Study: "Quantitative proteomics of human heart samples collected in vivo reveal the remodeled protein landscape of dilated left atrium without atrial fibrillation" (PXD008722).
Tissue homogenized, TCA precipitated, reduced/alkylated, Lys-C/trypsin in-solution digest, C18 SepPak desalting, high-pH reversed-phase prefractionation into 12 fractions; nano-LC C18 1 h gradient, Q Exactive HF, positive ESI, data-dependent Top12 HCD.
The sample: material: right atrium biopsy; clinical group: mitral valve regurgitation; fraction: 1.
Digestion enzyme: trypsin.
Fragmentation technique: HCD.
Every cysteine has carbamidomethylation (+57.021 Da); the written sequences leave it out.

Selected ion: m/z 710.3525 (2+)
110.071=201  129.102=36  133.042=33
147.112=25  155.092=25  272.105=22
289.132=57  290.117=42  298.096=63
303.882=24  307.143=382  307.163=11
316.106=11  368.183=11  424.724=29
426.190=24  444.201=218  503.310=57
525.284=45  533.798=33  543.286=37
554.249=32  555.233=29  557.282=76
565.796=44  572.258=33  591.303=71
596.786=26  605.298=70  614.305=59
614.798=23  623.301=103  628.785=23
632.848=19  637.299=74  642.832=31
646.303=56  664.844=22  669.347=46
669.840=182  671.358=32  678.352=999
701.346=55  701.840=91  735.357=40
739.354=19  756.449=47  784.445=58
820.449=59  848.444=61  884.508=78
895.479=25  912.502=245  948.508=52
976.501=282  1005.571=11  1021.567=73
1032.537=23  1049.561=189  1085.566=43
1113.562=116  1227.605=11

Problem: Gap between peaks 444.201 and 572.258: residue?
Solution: Gap of 128.057 observed, consistent with residue mass 128.059 for glutamine (Q).

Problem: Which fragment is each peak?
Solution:
H immonium 110.071
y1-H2O+ 129.102
C(cam) immonium 133.042
y1+ 147.112
y2-H2O+ 289.132
y2-NH3+ 290.117
y2+ 307.143
b6++ 368.183
b7++ 424.724
y3-H2O+ 426.190
y3+ 444.201
y4-H2O+ 554.249
y4-NH3+ 555.233
b9++ 557.282
y4+ 572.258
b10-NH3++ 628.785
b10++ 637.299
b6-CH4SO+ 671.358
parent-CH4SO++ 678.352
parent-H2O++ 701.346
parent-NH3++ 701.840
b6+ 735.357
b7-CH4SO+ 784.445
a7+ 820.449
b7+ 848.444
b8-CH4SO+ 912.502
a8+ 948.508
b8+ 976.501
b9-CH4SO+ 1049.561
a9+ 1085.566
b9+ 1113.562

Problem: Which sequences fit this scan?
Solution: RLGM[Oxidation]FNIQHCK
Estimated confidence: 0.99
Other possibilities: none in contention

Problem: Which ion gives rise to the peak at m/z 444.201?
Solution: The ion y3+ gives the peak at m/z 444.201; it corresponds to the last 3 residues (HCK), charge 1+.